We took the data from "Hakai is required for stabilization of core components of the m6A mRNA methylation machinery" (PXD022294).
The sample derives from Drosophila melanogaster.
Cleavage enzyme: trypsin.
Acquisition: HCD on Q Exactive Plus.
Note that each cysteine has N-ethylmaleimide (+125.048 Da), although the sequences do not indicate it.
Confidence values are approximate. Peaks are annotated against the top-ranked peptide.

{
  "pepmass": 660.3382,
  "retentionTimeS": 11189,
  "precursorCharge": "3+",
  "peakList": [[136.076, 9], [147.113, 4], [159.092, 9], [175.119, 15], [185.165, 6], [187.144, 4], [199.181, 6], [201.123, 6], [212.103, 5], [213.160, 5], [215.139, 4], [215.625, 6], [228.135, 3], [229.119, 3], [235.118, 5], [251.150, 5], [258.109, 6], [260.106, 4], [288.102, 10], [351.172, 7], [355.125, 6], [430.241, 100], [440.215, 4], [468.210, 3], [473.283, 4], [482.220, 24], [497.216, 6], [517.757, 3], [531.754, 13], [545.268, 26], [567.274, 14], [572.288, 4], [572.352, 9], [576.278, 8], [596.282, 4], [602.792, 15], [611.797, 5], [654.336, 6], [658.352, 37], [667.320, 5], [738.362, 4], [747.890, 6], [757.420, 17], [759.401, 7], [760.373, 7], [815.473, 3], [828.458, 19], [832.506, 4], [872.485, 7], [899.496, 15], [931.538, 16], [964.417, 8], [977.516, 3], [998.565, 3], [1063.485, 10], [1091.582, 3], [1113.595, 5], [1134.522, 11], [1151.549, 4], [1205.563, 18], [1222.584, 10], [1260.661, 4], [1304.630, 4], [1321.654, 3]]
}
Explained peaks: [(175.119, "y1"), (185.165, "internal-VL-28"), (201.123, "internal-LD-28"), (213.160, "internal-VL"), (215.625, "y4^2+"), (228.135, "internal-NL"), (229.119, "internal-LD"), (235.118, "internal-PH"), (258.109, "b2"), (351.172, "b6-18^2+"), (355.125, "b3-17"), (430.241, "y4"), (468.210, "b4-17"), (482.220, "b8-18^2+"), (497.216, "internal-PHFD"), (531.754, "b9-18^2+"), (545.268, "y5"), (567.274, "b10-18^2+"), (576.278, "b10^2+"), (596.282, "internal-PHFDV"), (602.792, "b11-18^2+"), (611.797, "b11^2+"), (654.336, "precursor-18^3+"), (658.352, "y6"), (667.320, "internal-PHFDVA"), (747.890, "y14^2+"), (757.420, "y7"), (828.458, "y8"), (899.496, "y9"), (964.417, "b8-17"), (998.565, "y10"), (1063.485, "b9-17"), (1113.595, "y11"), (1134.522, "b10-17"), (1151.549, "b10"), (1205.563, "b11-17"), (1222.584, "b11"), (1260.661, "y12"), (1304.630, "b12-17"), (1321.654, "b12")]
Candidates, best first:
1. QENLPHFDVAAVLDPASR	0.99
Elemental formula: C87H135N25O28
Calculated mass: 1977.9908 Da
Share of listed intensity explained: 77%
Bond coverage: 12 of 17
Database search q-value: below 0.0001
Protein's organism: Drosophila melanogaster
Precursor neutral mass: 1977.993 Da